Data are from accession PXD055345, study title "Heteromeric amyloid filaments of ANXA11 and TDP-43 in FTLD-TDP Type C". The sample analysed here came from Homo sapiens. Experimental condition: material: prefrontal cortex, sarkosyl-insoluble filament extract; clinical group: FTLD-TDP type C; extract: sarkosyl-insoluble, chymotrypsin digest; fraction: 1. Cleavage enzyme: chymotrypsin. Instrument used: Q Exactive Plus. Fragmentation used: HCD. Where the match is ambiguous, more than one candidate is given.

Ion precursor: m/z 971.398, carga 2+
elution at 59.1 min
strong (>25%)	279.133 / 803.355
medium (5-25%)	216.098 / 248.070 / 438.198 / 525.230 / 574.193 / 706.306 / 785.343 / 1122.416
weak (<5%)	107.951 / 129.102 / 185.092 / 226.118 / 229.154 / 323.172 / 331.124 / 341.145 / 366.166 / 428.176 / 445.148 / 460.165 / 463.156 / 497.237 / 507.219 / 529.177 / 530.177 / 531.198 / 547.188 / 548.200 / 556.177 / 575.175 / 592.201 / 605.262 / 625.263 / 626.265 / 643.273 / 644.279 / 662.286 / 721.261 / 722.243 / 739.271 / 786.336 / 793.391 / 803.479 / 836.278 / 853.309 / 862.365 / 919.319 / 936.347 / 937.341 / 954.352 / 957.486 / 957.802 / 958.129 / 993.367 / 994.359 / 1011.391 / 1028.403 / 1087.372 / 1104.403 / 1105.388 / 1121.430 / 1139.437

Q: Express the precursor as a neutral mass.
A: 1940.781 Da, which is the difference m/z − 1.00728 multiplied by 2.

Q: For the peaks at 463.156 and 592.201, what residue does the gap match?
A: With a residue mass of 129.043, glutamate (E) matches the gap of 129.045.

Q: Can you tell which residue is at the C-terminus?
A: It is tyrosine (Y).

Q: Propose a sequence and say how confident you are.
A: SC[+57.0215]NTEFNTGQPPQDSPY - confident, 99%

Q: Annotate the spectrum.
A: int(SP) at 185.09 | int(NT) at 216.10 | int(QP) at 226.12 | b2 at 248.07 | y2 at 279.13 | int(QPP) at 323.17 | int(QDS) at 331.12 | int(PQD) at 341.15 | y3 at 366.17 | int(PQDS) at 428.18 | int(PPQD) at 438.20 | b4-H2O at 445.15 | b4 at 463.16 | int(PPQDS) at 525.23 | b5-H2O at 574.19 | b5-NH3 at 575.18 | b5 at 592.20 | y6 at 706.31 | b6-H2O at 721.26 | b6-NH3 at 722.24 | b6 at 739.27 | y7-H2O at 785.34 | y7-NH3 at 786.34 | y7 at 803.36 | b7-NH3 at 836.28 | b7 at 853.31 | b8-H2O at 936.35 | b8-NH3 at 937.34 | b8 at 954.35 | b9-H2O at 993.37 | b9-NH3 at 994.36 | b9 at 1011.39 | b10-H2O at 1121.43 | b10-NH3 at 1122.42 | b10 at 1139.44

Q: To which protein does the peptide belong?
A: Phytanoyl-CoA hydroxylase-interacting protein (PHYHIP, Q92561), residues 185 to 201.

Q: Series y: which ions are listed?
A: y2, y3, y6 and y7.